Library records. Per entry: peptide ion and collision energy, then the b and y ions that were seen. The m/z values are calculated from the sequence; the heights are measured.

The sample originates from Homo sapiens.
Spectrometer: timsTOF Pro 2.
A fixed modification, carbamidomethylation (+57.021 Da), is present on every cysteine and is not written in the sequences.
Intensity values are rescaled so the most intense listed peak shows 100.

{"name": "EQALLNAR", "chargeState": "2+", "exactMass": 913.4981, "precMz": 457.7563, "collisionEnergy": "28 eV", "msms": [[246.156, 28, "y2"], [258.108, 18, "b2"], [329.146, 13, "b3"], [360.199, 61, "y3"], [473.283, 82, "y4"], [586.367, 69, "y5"], [657.404, 100, "y6"], [785.463, 4, "y7"]]}

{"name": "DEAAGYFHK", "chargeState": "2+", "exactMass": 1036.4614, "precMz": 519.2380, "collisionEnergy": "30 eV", "msms": [[245.077, 32, "b2"], [284.172, 48, "y2"], [316.114, 32, "b3"], [387.151, 7, "b4"], [431.240, 19, "y3"], [594.303, 18, "y4"], [651.325, 100, "y5"], [722.362, 63, "y6"], [754.304, 7, "b7"], [793.399, 49, "y7"]]}

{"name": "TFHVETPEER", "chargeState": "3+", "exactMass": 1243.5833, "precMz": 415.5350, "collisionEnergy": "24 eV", "msms": [[386.182, 30, "b3"], [433.204, 100, "y3"], [485.251, 57, "b4"], [498.741, 79, "y8++"], [530.257, 37, "y4"], [572.275, 40, "y9++"], [614.293, 34, "b5"]]}

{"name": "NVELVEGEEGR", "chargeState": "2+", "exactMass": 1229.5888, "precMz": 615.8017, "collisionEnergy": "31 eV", "msms": [[214.119, 27, "b2"], [232.140, 31, "y2"], [343.161, 76, "b3"], [361.183, 8, "y3"], [456.245, 40, "b4"], [490.226, 13, "y4"], [547.247, 66, "y5"], [555.314, 22, "b5"], [676.290, 100, "y6"], [684.356, 4, "b6"], [741.378, 12, "b7"], [775.358, 80, "y7"], [870.420, 7, "b8"], [888.442, 26, "y8"], [999.463, 6, "b9"], [1017.485, 35, "y9"]]}

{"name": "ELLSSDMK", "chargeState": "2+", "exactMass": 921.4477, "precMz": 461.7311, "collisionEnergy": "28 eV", "msms": [[243.134, 19, "b2"], [278.153, 32, "y2"], [356.218, 18, "b3"], [393.180, 11, "y3"], [480.212, 38, "y4"], [567.244, 74, "y5"], [680.328, 100, "y6"], [793.412, 15, "y7"]]}

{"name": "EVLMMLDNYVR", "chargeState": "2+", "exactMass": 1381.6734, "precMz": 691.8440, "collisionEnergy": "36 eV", "msms": [[342.202, 100, "b3"], [473.243, 88, "b4"], [551.294, 62, "y4"], [666.321, 58, "y5"], [779.405, 21, "y6"], [832.394, 46, "b7"], [910.445, 92, "y7"], [1041.486, 48, "y8"], [1154.570, 71, "y9"]]}

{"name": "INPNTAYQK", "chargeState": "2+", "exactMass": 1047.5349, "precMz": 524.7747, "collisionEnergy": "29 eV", "msms": [[228.134, 33, "b2"], [275.171, 14, "y2"], [325.187, 14, "b3"], [438.235, 35, "y3"], [439.230, 26, "b4"], [509.272, 48, "y4"], [610.320, 12, "y5"], [611.315, 24, "b6"], [724.362, 35, "y6"], [774.378, 14, "b7"], [821.415, 100, "y7"], [935.458, 27, "y8"]]}

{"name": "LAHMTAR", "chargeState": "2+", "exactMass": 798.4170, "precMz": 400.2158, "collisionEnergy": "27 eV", "msms": [[322.187, 29, "b3"], [347.204, 99, "y3"], [453.228, 29, "b4"], [478.244, 100, "y4"], [615.303, 68, "y5"], [625.313, 45, "b6"], [686.340, 68, "y6"]]}

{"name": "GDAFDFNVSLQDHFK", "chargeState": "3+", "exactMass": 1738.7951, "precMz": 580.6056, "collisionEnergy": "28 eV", "msms": [[244.093, 28, "b3"], [294.181, 59, "y2"], [394.208, 100, "y6++"], [431.240, 36, "y3"], [544.280, 47, "y9++"], [546.267, 36, "y4"], [617.814, 81, "y10++"], [653.257, 27, "b6"], [674.326, 47, "y5"], [675.328, 29, "y11++"], [748.862, 51, "y12++"], [784.381, 47, "y13++"], [787.410, 56, "y6"], [874.442, 47, "y7"], [953.400, 27, "b9"], [973.510, 40, "y8"], [1349.648, 41, "y11"]]}

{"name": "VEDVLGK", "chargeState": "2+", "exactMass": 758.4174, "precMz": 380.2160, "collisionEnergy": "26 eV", "msms": [[204.134, 47, "y2"], [229.118, 28, "b2"], [317.218, 96, "y3"], [344.145, 39, "b3"], [416.287, 12, "y4"], [531.314, 88, "y5"], [660.356, 100, "y6"]]}

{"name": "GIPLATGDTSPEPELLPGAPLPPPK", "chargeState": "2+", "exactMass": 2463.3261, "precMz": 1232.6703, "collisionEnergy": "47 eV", "msms": [[341.218, 62, "y3"], [381.250, 38, "b4"], [438.271, 100, "y4"], [452.287, 36, "b5"], [553.334, 8, "b6"], [610.356, 38, "b7"], [648.408, 44, "y6"], [719.445, 52, "y7"], [725.383, 27, "b8"], [826.430, 32, "b9"], [873.519, 84, "y9"], [913.463, 52, "b10"], [986.603, 41, "y10"], [1139.558, 9, "b12"], [1551.878, 16, "y15"], [1591.821, 9, "b16"]]}

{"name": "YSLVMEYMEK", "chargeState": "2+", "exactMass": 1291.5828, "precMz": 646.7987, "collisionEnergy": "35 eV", "msms": [[251.103, 46, "b2"], [276.155, 38, "y2"], [364.187, 43, "b3"], [407.196, 52, "y3"], [463.255, 48, "b4"], [570.259, 100, "y4"], [699.302, 50, "y5"], [723.338, 16, "b6"], [830.342, 84, "y6"], [929.411, 52, "y7"], [1042.495, 18, "y8"], [1129.527, 48, "y9"]]}

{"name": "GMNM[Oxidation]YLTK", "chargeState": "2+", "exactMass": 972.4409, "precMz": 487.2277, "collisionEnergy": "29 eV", "msms": [[248.160, 12, "y2"], [303.112, 12, "b3"], [361.245, 12, "y3"], [450.148, 41, "b4"], [524.308, 51, "y4"], [671.343, 87, "y5"], [785.386, 100, "y6"]]}